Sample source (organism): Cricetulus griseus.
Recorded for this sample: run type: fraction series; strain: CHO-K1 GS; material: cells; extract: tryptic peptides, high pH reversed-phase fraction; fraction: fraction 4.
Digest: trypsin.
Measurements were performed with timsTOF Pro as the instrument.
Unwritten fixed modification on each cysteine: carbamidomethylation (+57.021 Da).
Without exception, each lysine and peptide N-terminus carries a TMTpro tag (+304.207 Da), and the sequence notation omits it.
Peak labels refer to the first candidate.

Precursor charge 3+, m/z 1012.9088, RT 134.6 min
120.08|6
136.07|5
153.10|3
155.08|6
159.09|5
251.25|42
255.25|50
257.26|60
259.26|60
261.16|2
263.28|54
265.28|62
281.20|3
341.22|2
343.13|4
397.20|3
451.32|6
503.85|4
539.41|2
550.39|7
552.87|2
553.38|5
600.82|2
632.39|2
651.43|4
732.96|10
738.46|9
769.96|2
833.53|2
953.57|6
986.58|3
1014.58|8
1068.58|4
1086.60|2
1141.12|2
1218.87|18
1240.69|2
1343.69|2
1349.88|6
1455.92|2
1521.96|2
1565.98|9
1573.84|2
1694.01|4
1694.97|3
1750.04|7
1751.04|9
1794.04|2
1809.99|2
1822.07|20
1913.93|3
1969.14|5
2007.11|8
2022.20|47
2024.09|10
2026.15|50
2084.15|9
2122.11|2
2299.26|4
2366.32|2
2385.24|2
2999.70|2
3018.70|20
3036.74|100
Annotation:
451.32  y1
550.39  y2
651.43  y3
738.46  y4
953.57  y6
1068.58  y7
1343.69  y10
503.85  b4(2+)
553.38  b5(2+)
1349.88  b7
732.96  b8(2+)
1694.01  b10
1751.04  b11
1822.07  b12
1969.14  b13
2084.15  b14
2299.26  b16
1913.93  y15-H2O
1141.12  b16-H2O(2+)
120.08  imm(F)
Interpretation: KVAVVLMDTQGAFDSQSTVK [0.99]
PTMs: only the fixed ones | Chemical formula: C116[13C]21H229N27[15N]6O40S | Calculated mass: 3035.7147 Da | Mass error: -3.3 ppm | Matched intensity: 16% | Backbone bonds with an ion: 13 of 19 | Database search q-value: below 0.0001 | Protein match: Atlastin GTPase 3 (Atl3, A0A8C2QK54) | Residues: 134-153 | Protein's organism: Cricetulus griseus